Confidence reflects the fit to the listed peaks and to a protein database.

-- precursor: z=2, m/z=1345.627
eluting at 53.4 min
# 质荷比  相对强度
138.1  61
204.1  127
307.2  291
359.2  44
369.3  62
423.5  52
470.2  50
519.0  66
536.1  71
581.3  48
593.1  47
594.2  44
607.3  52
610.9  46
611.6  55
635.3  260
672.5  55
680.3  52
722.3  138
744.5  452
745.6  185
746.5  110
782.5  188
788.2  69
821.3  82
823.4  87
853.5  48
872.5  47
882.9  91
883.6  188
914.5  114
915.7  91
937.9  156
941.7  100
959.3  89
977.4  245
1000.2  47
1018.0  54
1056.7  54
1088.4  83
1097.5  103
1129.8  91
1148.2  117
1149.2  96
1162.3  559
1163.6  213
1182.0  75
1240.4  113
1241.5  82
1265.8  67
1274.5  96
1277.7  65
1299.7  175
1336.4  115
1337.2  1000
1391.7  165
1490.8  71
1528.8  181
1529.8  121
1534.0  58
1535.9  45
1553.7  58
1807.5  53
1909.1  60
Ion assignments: 307.2 y2 | 635.3 y5 or b6 | 977.4 y9 | 883.6 b8 | 782.5 b7 | 1528.8 b14 | 1299.7 b12 | 1391.7 y13 | 722.3 y6 | 1529.8 b14 iso1 | 1336.4 p-H2O^2 | 823.4 y7 | 536.1 y4 | 1490.8 y14 | 1277.7 y12 | 369.3 b4 | 607.3 a6 | 470.2 a5
Assignment: IVGVEHFTGPYVNDGQGPTSVNDC(cam)K 0.99
PTMs: carbamidomethylation on C24 | Bond coverage: 12 of 24 | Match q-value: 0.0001 | Observed mass: 2689.239 Da | Residues whose order the peaks leave open: I1-V4, E5-F7, G9-Y11, G15-Q16, G17-P18, S20-V21, N22-D23, C24-K25

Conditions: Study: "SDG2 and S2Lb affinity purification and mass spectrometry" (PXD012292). Source species: Arabidopsis thaliana. Sample details: material: seedlings; time: 10 days old. The proteins were cleaved with trypsin. MS instrument: Orbitrap Fusion. Fragment masses are of low resolution, good to about 0.5 m/z.